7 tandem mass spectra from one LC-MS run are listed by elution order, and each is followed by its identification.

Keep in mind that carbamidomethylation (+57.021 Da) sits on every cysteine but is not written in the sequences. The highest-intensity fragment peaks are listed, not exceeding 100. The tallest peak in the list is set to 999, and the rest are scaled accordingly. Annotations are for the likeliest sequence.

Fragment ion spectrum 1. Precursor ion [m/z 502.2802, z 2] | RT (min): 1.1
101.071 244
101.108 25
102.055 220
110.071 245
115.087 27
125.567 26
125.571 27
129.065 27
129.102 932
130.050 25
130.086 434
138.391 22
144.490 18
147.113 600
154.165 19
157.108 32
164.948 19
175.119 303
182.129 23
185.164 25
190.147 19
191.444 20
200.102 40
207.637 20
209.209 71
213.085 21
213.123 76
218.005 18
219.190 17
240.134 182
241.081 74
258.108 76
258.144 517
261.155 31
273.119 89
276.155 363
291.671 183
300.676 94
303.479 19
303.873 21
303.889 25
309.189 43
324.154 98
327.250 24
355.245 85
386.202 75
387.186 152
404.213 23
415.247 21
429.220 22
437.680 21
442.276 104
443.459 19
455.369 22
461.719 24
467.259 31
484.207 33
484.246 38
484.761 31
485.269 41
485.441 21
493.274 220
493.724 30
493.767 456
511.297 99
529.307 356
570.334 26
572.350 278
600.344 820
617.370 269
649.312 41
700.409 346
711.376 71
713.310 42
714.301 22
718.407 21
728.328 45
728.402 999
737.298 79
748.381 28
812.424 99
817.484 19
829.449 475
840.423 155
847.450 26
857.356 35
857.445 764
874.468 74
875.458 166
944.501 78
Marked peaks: y1+ (147.113), y2+ (276.155), y3+ (404.213), y6+ (649.312), y7+ (748.381), y8+ (847.450), b3+ (355.245), b4+ (442.276), b5+ (529.307), b6+ (600.344), b6++ (300.676), b7+ (728.402), b8+ (857.445), y1-H2O+ (129.102), y1-NH3+ (130.086), y2-H2O+ (258.144), y3-H2O+ (386.202), y3-NH3+ (387.186), b5-H2O+ (511.297), b6-H2O++ (291.671), b7-NH3+ (711.376), b8-NH3+ (840.423), a3+ (327.250), a6+ (572.350), a7+ (700.409), a8+ (829.449), precursor-H2O++ (493.274), precursor-NH3++ (493.767), int. AQ (200.102), int. QE (258.108), imm. Q (101.071), imm. K (101.108), imm. E (102.055)
Best candidate: RVVSSAQEK (confidence 0.99)
Theoretical neutral mass: 1002.5458 Da
Stretches of unproven order: none

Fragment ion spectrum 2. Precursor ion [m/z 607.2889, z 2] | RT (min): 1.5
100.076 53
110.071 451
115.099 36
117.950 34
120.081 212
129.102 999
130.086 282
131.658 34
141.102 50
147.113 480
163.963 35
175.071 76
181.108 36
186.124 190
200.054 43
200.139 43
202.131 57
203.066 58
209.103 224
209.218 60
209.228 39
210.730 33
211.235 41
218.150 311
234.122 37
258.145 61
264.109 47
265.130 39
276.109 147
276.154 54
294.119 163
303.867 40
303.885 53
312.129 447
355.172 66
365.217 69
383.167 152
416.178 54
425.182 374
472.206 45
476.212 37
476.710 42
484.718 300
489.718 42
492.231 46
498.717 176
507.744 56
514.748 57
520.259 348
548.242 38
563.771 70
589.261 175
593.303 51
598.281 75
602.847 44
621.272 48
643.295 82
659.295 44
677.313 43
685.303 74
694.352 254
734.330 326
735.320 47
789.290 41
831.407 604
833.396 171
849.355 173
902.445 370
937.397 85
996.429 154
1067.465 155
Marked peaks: y1+ (147.113), y2+ (218.150), y3+ (365.217), y5+ (593.303), y6+ (694.352), y7+ (831.407), y8+ (902.445), y9++ (520.259), y10++ (563.771), b2+ (175.071), b3+ (312.129), b4+ (383.167), b6+ (621.272), b7+ (735.320), b8+ (849.355), b8++ (425.182), b9+ (996.429), b9++ (498.717), b10+ (1067.465), y1-H2O+ (129.102), y1-NH3+ (130.086), y2-H2O+ (200.139), b3-H2O+ (294.119), b8-H2O++ (416.178), a4+ (355.172), precursor-H2O++ (598.281), int. HA-CO (181.108), int. HA (209.103), imm. H (110.071), imm. F (120.081)
Best candidate: SSHAHTNNFAK (confidence 0.99)
Theoretical neutral mass: 1212.5636 Da
Stretches of unproven order: none

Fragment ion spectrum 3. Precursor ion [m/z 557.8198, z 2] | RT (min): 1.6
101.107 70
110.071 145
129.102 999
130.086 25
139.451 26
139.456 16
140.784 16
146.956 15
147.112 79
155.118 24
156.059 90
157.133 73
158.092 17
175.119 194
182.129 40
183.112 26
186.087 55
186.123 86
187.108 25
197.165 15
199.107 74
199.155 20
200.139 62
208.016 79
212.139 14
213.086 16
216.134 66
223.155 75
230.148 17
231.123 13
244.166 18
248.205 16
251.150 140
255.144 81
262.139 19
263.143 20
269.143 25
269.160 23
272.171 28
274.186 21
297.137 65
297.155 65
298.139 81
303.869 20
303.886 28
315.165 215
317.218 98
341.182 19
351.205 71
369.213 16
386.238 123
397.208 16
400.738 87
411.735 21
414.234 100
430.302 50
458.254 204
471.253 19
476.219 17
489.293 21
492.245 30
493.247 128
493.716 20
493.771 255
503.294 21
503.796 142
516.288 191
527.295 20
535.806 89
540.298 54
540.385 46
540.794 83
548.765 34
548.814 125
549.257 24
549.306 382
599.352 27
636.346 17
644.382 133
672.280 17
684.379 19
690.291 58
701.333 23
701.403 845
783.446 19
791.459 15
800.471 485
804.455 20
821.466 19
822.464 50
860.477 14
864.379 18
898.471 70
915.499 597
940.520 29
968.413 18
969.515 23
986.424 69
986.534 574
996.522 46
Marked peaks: y1+ (175.119), y2+ (274.186), y4+ (516.288), y5+ (644.382), y6+ (701.403), y6++ (351.205), y7+ (800.471), y7++ (400.738), y8+ (915.499), y8++ (458.254), y9+ (986.534), y9++ (493.771), b2+ (200.139), b3+ (315.165), b4+ (414.234), b5+ (471.253), b6+ (599.352), b9+ (940.520), y1-NH3+ (158.092), y6-NH3+ (684.379), y7-NH3+ (783.446), y8-NH3+ (898.471), y9-NH3+ (969.515), b2-H2O+ (182.129), b2-NH3+ (183.112), b3-H2O+ (297.155), b3-NH3+ (298.139), b4-NH3+ (397.208), a1+ (101.107), a4+ (386.238), precursor-H2O++ (548.814), precursor-NH3++ (549.306), int. GK (186.123)
Best candidate: KADVGKNQVR (confidence 0.99)
Theoretical neutral mass: 1113.6255 Da
Stretches of unproven order: N7-Q8

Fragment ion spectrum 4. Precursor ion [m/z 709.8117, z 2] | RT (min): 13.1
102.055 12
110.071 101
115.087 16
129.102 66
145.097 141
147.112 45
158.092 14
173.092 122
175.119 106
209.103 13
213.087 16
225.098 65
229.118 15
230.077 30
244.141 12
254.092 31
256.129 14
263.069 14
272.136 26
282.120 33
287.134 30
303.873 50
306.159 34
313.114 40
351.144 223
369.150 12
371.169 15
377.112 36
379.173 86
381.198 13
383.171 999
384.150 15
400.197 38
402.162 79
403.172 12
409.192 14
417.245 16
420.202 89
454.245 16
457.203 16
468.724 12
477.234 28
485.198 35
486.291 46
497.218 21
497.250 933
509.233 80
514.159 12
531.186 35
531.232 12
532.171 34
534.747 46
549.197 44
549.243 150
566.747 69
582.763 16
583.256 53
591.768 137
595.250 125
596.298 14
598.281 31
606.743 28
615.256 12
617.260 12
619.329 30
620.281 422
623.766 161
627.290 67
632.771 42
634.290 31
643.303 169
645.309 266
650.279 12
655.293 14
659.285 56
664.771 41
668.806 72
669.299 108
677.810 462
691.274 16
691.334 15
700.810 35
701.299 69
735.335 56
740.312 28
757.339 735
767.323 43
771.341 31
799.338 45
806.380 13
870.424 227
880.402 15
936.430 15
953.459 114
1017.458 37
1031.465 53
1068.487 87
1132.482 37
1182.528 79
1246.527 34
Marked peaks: y1+ (175.119), y2+ (306.159), y3+ (420.202), y4+ (549.243), y5+ (620.281), y6+ (757.339), y6++ (379.173), y7+ (870.424), y8+ (1017.458), y8++ (509.233), y9+ (1132.482), y9++ (566.747), y10+ (1246.527), y10++ (623.766), y11++ (659.285), b2+ (173.092), b3+ (287.134), b4+ (402.162), b5+ (549.197), b7+ (799.338), y1-NH3+ (158.092), y3-NH3+ (403.172), y4-H2O+ (531.232), y6-NH3+ (740.312), y8-CH4SO+ (953.459), y8-CH4SO++ (477.234), y9-CH4SO+ (1068.487), y9-CH4SO++ (534.747), y10-CH4SO+ (1182.528), y10-CH4SO++ (591.768), y10-NH3++ (615.256), y11-CH4SO++ (627.290), y11-H2O++ (650.279), b4-H2O+ (384.150), b5-CH4SO+ (485.198), b5-H2O+ (531.186), b5-NH3+ (532.171), b6-CH4SO+ (598.281), b7-CH4SO+ (735.335), b8-CH4SO+ (806.380), a2+ (145.097), a7+ (771.341), precursor-CH4SO++ (677.810), precursor-H2O++ (700.810), precursor-NH3++ (701.299), int. NDM[Oxidation] (377.112), imm. E (102.055), imm. H (110.071)
Best candidate: TANDM[Oxidation]IHAENMR (confidence 0.99)
Theoretical neutral mass: 1417.6078 Da
Stretches of unproven order: none

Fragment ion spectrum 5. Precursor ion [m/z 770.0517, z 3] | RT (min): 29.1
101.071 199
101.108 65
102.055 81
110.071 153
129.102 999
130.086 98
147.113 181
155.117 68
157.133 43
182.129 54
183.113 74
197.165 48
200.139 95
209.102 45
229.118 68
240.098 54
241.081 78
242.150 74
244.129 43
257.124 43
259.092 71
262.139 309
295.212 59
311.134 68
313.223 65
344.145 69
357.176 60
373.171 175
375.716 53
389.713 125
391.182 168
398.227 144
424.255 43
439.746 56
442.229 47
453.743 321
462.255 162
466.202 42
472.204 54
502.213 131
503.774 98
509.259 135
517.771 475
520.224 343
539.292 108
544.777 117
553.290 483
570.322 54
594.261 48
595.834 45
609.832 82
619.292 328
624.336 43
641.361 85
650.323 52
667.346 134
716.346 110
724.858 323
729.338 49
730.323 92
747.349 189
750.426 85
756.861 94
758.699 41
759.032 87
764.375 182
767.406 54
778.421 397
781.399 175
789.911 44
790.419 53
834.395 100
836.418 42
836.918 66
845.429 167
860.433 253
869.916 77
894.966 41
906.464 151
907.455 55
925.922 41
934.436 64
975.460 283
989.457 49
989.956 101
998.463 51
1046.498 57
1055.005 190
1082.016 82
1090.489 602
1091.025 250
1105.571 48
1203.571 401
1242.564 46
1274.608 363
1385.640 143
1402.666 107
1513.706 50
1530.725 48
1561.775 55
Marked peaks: y1+ (147.113), y2+ (262.139), y3+ (391.182), y4+ (520.224), y5+ (619.292), y6+ (747.349), y7+ (860.433), y8+ (975.460), y9+ (1090.489), y10+ (1203.571), y11+ (1274.608), y12+ (1402.666), y13+ (1530.725), y14++ (834.395), y15++ (869.916), y16++ (934.436), y17++ (998.463), y18++ (1055.005), b2+ (200.139), b3+ (313.223), b5+ (570.322), b6+ (641.361), b7+ (778.421), b7++ (389.713), b8++ (453.743), b9++ (517.771), b10+ (1105.571), b10++ (553.290), b11++ (609.832), b12++ (667.346), b13++ (724.858), b14++ (781.399), b15++ (845.429), b16++ (894.966), y1-H2O+ (129.102), y1-NH3+ (130.086), y2-H2O+ (244.129), y3-H2O+ (373.171), y4-H2O+ (502.213), y6-H2O+ (729.338), y6-NH3+ (730.323), y12-NH3+ (1385.640), y13-NH3+ (1513.706), y13-H2O++ (756.861), y16-NH3++ (925.922), y17-H2O++ (989.457), y17-NH3++ (989.956), y18-NH3++ (1046.498), y19-NH3++ (1082.016), b2-H2O+ (182.129), b2-NH3+ (183.113), b3-H2O+ (295.212), b4-NH3+ (424.255), b6-NH3+ (624.336), b9-NH3++ (509.259), b10-NH3++ (544.777), b13-NH3++ (716.346), b15-H2O++ (836.418), b15-NH3++ (836.918), a1+ (101.108), a7+ (750.426), precursor-NH3+++ (764.375), int. AH (209.102), int. LD (229.118), int. EE-H2O (241.081), int. LQ (242.150), int. QQ (257.124), int. EE (259.092), int. LDD (344.145), int. DLQ (357.176), int. ALQE (442.229), int. QEAH (466.202), int. DDLQ (472.204), imm. Q (101.071), imm. E (102.055), imm. H (110.071)
Best candidate: KALQEAHQQALDDLQVEEDK (confidence 0.99)
Theoretical neutral mass: 2307.1343 Da
Stretches of unproven order: K1-A2

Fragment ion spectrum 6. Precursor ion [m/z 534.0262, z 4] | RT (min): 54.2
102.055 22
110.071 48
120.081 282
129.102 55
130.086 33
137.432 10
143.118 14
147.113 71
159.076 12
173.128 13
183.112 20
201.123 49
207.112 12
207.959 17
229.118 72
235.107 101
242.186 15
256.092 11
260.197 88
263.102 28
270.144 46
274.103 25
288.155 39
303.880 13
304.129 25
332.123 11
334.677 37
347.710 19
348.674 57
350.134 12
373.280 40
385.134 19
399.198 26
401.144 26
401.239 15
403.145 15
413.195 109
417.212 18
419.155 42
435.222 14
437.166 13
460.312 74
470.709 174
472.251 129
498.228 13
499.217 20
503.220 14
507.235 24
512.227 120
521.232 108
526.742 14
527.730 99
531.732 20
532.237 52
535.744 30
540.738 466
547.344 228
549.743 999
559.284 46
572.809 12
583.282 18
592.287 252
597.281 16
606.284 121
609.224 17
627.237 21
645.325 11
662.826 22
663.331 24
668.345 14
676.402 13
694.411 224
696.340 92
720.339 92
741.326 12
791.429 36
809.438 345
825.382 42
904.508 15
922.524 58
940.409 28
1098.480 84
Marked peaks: y1+ (147.113), y2+ (260.197), y3+ (373.280), y4+ (460.312), y5+ (547.344), y6+ (694.411), y6++ (347.710), y7+ (809.438), y8+ (922.524), b4+ (472.251), b5+ (559.284), b6+ (696.340), b6++ (348.674), b7+ (825.382), b7++ (413.195), b8+ (940.409), b8++ (470.709), b9++ (521.232), b10+ (1098.480), b10++ (549.743), b11++ (606.284), b12++ (662.826), b13++ (720.339), y1-H2O+ (129.102), y1-NH3+ (130.086), y2-H2O+ (242.186), y6-H2O+ (676.402), y7-H2O+ (791.429), y8-H2O+ (904.508), b9-H2O++ (512.227), b10-H2O++ (540.738), b11-H2O++ (597.281), a6+ (668.345), int. TG (159.076), int. IS-CO (173.128), int. IS-H2O (183.112), int. IS (201.123), int. FS-CO (207.112), int. LD (229.118), int. FS (235.107), int. DTG-H2O (256.092), int. DF (263.102), int. SSL-H2O (270.144), int. DTG (274.103), int. SSL (288.155), int. DFS-H2O (332.123), int. DFS (350.134), int. SSLL (401.239), int. EDTG (403.145), int. FSSL (435.222), int. DFSS (437.166), imm. E (102.055), imm. H (110.071), imm. F (120.081), b12++ isotope (663.331)
Best candidate: RISDSHEDTGILDFSSLLK (confidence 0.99)
Theoretical neutral mass: 2132.0750 Da
Stretches of unproven order: R1-D4

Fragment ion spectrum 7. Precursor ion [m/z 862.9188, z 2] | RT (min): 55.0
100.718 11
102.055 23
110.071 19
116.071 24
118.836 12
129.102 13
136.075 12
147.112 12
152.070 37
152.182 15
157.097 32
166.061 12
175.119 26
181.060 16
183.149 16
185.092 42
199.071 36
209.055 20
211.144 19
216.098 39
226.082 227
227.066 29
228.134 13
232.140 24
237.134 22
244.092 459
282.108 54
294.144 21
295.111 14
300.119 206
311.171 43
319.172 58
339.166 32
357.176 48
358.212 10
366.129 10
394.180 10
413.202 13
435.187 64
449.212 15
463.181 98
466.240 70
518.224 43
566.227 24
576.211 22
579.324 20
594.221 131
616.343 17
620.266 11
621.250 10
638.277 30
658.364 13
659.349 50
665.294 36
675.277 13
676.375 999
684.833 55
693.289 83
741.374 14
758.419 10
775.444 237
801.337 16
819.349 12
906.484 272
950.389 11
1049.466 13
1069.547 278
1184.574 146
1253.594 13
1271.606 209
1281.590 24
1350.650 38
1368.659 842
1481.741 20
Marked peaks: y1+ (175.119), y2+ (232.140), y3+ (319.172), y4+ (466.240), y5+ (579.324), y6+ (676.375), y7+ (775.444), y8+ (906.484), y9+ (1069.547), y10+ (1184.574), y11+ (1271.606), y12+ (1368.659), y12++ (684.833), y13+ (1481.741), y13++ (741.374), b2+ (244.092), b3+ (357.176), b7+ (819.349), b8+ (950.389), b9+ (1049.466), y4-NH3+ (449.212), y6-H2O+ (658.364), y6-NH3+ (659.349), y7-NH3+ (758.419), y11-H2O+ (1253.594), y12-H2O+ (1350.650), b2-H2O+ (226.082), b2-NH3+ (227.066), b3-H2O+ (339.166), b6-H2O+ (638.277), b7-H2O+ (801.337), a1+ (102.055), a2+ (216.098), int. PS-CO (157.097), int. LP-CO (183.149), int. PS (185.092), int. LP (211.144), int. NL (228.134), int. PSD-H2O (282.108), int. YM (295.111), int. PSD (300.119), int. PIF (358.212), int. SDY (366.129), int. YMV (394.180), int. LPSD (413.202), int. PSDY (463.181), int. PSDYM (594.221), int. PSDYMV (693.289), imm. Y (136.075)
Best candidate: ENLPSDYMVPIFSGR (confidence 0.99)
Theoretical neutral mass: 1723.8240 Da
Stretches of unproven order: E1-N2

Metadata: Sampled organism(s): Homo sapiens. Experimental condition: material: right atrium biopsy; clinical group: mitral valve regurgitation; fraction: 4. Protease used: trypsin. MS instrument: Q Exactive | fragmentation: HCD.